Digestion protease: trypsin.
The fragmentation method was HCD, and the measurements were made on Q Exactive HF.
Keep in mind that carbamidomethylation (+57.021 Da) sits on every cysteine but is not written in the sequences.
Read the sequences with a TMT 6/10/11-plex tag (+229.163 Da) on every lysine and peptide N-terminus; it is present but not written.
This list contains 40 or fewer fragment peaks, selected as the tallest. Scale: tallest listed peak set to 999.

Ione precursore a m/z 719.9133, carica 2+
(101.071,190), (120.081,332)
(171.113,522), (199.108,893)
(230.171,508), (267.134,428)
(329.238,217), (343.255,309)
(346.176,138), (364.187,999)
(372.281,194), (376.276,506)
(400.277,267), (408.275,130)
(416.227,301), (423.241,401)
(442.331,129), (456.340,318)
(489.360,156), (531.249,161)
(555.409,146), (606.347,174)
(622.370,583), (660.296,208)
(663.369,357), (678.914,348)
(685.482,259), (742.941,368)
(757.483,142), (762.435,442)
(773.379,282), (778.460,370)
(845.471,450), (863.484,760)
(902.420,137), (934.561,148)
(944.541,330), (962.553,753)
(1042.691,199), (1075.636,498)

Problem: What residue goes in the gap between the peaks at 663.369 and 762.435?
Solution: The distance between the peaks is 99.066, which fits the residue mass of valine (V), 99.068.

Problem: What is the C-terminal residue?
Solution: F (phenylalanine).

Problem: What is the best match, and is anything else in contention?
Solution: VNYGVTVLPTF (confidence 99%)

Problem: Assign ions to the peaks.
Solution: 120.081: immonium F | 171.113: int(PT-CO) | 199.108: int(PT) | 230.171: tag ion | 267.134: y2 | 329.238: b1 | 346.176: y3-H2O | 364.187: y3 | 606.347: b3 | 663.369: b4 | 762.435: b5 | 845.471: b6-H2O | 863.484: b6 | 934.561: a7 | 944.541: b7-H2O | 962.553: b7 | 1075.636: b8